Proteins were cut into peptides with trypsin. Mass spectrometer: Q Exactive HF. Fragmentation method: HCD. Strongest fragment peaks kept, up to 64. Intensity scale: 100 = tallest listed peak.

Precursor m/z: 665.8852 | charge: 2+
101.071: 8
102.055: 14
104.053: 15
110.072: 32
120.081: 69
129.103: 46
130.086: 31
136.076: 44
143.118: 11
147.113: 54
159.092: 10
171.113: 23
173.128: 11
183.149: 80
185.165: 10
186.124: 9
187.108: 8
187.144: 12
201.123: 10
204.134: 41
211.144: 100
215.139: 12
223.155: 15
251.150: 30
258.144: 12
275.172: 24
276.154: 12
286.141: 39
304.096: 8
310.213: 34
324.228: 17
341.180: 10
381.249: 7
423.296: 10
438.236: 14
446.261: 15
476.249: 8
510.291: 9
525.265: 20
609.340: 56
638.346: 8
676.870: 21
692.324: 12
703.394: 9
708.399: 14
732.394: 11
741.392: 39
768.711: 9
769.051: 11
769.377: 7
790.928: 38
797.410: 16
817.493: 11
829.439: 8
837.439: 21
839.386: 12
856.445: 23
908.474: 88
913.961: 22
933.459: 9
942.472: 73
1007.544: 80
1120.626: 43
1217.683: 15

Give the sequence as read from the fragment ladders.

For precursor m/z 665.8852 and charge 2+: neutral mass 1329.756 Da.

From the C-terminus, the y series, with water plus one proton (19.018) as its origin:
y1 147.113: +128.095 = K
y2 276.154: +129.041 = E
y4 446.261: +170.107 = a gap, perhaps A + V, or G + L/I
y6 708.399: +262.138 = a gap, perhaps V + Y
y7 837.439: +129.040 = E
y8 908.474: +71.035 = A
y9 1007.544: +99.070 = V
y10 1120.626: +113.082 = L/I
y11 1217.683: +97.057 = P
MH+ exceeds the last y ion by 113.08, corresponding to L/I

In the b series, reading runs from the N-terminus and begins at a proton (1.007):
b2 211.144: +210.137 = a gap, perhaps L/I + P
b3 324.228: +113.084 = L/I
b4 423.296: +99.068 = V

Reading, N- to C-terminus: LPLVAE[gap 262.138][gap 170.107]EK (unresolved stretches are given as masses). I and L are not distinguished.

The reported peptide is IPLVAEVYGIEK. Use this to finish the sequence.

The gap of 262.138 is VY, calculated 262.132.
The gap of 170.107 is GI, calculated 170.106.
The whole peptide comes to 1329.754 Da, against 1329.756 measured.

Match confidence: almost certain
Assigned peaks: 211.144 = b2, 908.474 = y8, 1007.544 = y9, 183.149 = a2, 609.340 = y11^2, 147.113 = y1, 129.103 = y1-H2O, 136.076 = Y immonium, 1120.626 = y10, 310.213 = int. PLV, 130.086 = y1-NH3, 837.439 = y7, 324.228 = b3, 446.261 = y4, 1217.683 = y11, 708.399 = y6, 102.055 = E immonium, 276.154 = y2, 258.144 = y2-H2O, 423.296 = b4, 510.291 = int. PLVAE, 381.249 = int. PLVA
Another precursor seems to contribute: IGDMVEFRGPSGLLSYAGK (3+, m/z 666.35): 171.113 = b2, 204.134 = y2, 275.172 = y3, 286.141 = b3, 438.236 = y4, 525.265 = y5